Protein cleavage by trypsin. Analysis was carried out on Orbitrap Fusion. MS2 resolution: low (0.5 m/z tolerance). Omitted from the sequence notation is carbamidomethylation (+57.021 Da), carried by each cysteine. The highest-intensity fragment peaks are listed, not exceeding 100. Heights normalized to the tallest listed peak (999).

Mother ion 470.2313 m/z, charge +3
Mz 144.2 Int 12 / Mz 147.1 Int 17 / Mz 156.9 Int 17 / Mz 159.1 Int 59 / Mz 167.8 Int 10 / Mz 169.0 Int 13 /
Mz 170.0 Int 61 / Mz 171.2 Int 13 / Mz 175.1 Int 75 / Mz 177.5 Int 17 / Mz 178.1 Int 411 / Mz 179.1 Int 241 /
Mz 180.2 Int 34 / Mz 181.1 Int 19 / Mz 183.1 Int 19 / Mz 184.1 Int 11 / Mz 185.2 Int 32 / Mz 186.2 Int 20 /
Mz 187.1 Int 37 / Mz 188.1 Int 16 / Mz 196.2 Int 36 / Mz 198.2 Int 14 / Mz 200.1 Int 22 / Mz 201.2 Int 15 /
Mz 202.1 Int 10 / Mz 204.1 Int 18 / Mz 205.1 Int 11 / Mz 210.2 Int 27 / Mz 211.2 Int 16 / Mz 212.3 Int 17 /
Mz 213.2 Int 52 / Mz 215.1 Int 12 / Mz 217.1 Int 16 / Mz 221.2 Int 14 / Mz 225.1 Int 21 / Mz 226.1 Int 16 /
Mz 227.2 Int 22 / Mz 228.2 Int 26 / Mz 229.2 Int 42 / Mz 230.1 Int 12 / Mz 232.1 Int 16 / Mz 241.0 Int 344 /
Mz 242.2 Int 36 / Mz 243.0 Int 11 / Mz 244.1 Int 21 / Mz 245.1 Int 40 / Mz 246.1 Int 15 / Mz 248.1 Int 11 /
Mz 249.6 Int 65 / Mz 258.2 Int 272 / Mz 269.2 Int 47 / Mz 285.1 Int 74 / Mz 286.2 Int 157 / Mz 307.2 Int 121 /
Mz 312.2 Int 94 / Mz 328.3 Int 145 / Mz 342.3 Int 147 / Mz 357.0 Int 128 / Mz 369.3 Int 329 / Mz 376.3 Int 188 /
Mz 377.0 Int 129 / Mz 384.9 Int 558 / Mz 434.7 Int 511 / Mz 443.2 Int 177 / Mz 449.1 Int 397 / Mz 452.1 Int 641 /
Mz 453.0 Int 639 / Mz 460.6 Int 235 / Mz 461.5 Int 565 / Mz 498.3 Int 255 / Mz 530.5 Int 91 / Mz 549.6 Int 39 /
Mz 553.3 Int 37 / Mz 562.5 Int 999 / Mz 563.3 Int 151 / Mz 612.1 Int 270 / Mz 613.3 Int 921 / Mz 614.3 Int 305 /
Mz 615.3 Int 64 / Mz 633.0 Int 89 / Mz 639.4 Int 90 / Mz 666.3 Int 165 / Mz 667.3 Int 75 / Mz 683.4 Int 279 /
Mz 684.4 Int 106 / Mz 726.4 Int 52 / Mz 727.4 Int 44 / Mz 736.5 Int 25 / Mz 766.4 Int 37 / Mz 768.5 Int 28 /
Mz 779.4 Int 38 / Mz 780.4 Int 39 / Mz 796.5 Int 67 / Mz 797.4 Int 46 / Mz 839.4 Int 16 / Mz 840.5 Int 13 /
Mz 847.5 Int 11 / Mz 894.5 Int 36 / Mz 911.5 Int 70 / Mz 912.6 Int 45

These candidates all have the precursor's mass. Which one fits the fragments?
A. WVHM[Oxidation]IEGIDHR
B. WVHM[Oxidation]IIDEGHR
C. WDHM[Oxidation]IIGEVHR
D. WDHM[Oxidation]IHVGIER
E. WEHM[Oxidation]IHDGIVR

Option B, WVHM[Oxidation]IIDEGHR.

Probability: 98%
Labelled peaks:
175.1 y(1)
185.2 y(3)++
258.2 a(2)
286.2 b(2)
307.2 y(5)++
312.2 y(2)
342.3 b(5)++
369.3 y(3)
498.3 y(4)
562.5 y(9)++
612.1 y(10)++
613.3 y(5)
614.3 y(5) iso1
683.4 b(5)
684.4 b(5) iso1
726.4 y(6)
796.5 b(6)
911.5 b(7)
912.6 b(7) iso1